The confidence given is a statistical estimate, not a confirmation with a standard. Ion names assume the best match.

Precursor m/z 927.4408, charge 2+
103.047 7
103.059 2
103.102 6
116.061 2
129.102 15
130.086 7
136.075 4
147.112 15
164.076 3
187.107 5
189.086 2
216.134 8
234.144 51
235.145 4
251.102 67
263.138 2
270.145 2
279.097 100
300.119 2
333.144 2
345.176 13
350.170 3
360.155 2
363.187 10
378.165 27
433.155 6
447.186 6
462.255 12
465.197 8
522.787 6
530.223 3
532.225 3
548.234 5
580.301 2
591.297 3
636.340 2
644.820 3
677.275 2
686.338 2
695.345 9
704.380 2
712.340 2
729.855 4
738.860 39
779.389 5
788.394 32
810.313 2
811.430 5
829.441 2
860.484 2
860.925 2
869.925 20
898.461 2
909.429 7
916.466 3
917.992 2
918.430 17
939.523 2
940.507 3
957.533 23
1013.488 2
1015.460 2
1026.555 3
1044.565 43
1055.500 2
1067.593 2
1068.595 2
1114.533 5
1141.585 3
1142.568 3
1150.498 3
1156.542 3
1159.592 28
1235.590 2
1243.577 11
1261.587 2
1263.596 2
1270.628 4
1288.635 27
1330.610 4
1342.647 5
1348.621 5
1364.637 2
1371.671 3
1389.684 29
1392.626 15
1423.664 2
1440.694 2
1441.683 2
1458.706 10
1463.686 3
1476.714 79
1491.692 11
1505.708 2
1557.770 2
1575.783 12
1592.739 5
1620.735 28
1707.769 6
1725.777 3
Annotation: 147.112 y1 +K | 234.144 y2 +S | 363.187 y3 +E | 462.255 y4 +V | 591.297 y5 +E | 704.380 y6 +L | 860.484 y7 +R | 957.533 y8 +P | 1044.565 y9 +S | 522.787 y9^2 | 1159.592 y10 +D | 580.301 y10^2 | 1288.635 y11 +E | 644.820 y11^2 | 1389.684 y12 +T | 695.345 y12^2 | 1476.714 y13 +S | 738.860 y13^2 | 1575.783 y14 +V | 788.394 y14^2 | 869.925 y15^2 +Y | 279.097 b2 +DY | 378.165 b3 +V | 465.197 b4 +S | 810.313 b7 +TED | 1150.498 b10 +SPR | 1392.626 b12 +LE | 1491.692 b13 +V | 1620.735 b14 +E | 1707.769 b15 +S | 129.102 y1-18 | 130.086 y1-17 | 216.134 y2-18 | 345.176 y3-18 | 939.523 y8-18 | 940.507 y8-17 | 1026.555 y9-18 | 1141.585 y10-18 | 1142.568 y10-17 | 1270.628 y11-18 | 1371.671 y12-18 | 686.338 y12-18^2 | 1458.706 y13-18 | 729.855 y13-18^2 | 1557.770 y14-18 | 779.389 y14-18^2 | 860.925 y15-18^2 | 360.155 b3-18 | 447.186 b4-18 | 548.234 b5-18 | 677.275 b6-18 | 251.102 a2 | 350.170 a3 | 1364.637 a12 | 1592.739 a14 | 918.430 precursor-18^2 | 187.107 int(VS) | 189.086 int(ST) | 235.145 int(YV-28) | 263.138 int(YV) | 300.119 int(DSP) | 433.155 int(STED) | 136.075 Y immonium
Potential peptides:
1) DYVSTEDSPRLEVESK: confident
Mods: none
Mass error: -1.1 ppm
Matched intensity: 88%
Backbone bonds with an ion: 15 of 15
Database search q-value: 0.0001
Protein: Myomesin-1 (MYOM1, P52179)
Location: 1174-1189
Observed mass: 1852.867 Da
Order not shown by the fragments: none

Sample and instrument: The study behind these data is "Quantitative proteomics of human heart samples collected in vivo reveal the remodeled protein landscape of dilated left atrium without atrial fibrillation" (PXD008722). The analysed material came from Homo sapiens. Experimental condition: material: right atrium biopsy; clinical group: mitral valve regurgitation; fraction: 2. The protease used was trypsin. Instrument used: Q Exactive. Fragmentation used: HCD.